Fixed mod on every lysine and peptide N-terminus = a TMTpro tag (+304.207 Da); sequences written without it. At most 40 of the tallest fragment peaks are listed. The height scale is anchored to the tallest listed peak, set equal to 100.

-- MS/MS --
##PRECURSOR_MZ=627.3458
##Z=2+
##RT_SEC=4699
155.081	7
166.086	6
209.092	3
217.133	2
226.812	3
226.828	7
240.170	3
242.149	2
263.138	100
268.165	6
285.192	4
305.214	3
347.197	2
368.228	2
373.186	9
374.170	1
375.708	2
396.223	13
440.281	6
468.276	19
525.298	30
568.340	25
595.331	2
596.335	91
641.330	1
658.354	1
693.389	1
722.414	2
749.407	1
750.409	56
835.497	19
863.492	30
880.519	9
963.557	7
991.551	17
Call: YGAPGLQPF
P(correct): 0.99
Modified residues: only the fixed ones; Monoisotopic mass: 1252.6777 Da; Mass error: -0.5 ppm; Explained intensity: 92%; Bonds covered: 8 of 8; Termini: one end was not made by the enzyme
Annotation: 263.138: y(2) | 596.335: b(3) | 750.409: b(5) | 863.492: b(6) | 525.298: b(2) | 568.340: a(3) | 468.276: b(1) | 835.497: a(6) | 991.551: b(7) | 396.223: internal-PGLQ | 373.186: y(3)-18 | 963.557: a(7) | 155.081: internal-PG | 268.165: internal-PGL | 166.086: y(1) | 440.281: a(1) | 305.214: cleaved tag | 722.414: a(5) | 242.149: internal-LQ | 693.389: b(4) | 374.170: y(3)-17 | 658.354: y(6) | 641.330: y(6)-17

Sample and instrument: Protein digestion was performed with trypsin. Acquisition instrument: Orbitrap Fusion Lumos.